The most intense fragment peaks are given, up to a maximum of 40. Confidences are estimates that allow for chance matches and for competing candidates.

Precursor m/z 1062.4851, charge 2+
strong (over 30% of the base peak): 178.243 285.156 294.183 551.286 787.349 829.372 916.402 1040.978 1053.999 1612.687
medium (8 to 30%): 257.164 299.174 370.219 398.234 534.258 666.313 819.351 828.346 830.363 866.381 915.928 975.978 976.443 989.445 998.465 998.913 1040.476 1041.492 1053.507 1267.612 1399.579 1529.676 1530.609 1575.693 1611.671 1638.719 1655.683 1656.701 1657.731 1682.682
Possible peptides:
  VGQLAPDFSATAVYDQEFK with a calcium ion in place of two protons (+37.947 Da); the site is not settled	tentative
Marked peaks: b3 (285.156) | y4 (551.286) | y6 (829.372) | y2 (294.183) | y14 iso1 (1656.701) | y14 (1655.683) | y5 (666.313) | y4-NH3 (534.258) | b8 (866.381) | y14++ (828.346) | b4 (398.234) | GQL internal (299.174) | y14-H2O++ (819.351) | a3 (257.164)

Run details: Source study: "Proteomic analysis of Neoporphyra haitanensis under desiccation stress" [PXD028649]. Sampled organism(s): Pyropia haitanensis. Conditions of this sample: material: thalli; treatment: desiccation to 5% relative water content. The peptides result from digestion with trypsin. Recorded with HCD fragmentation (instrument: Orbitrap Fusion Lumos).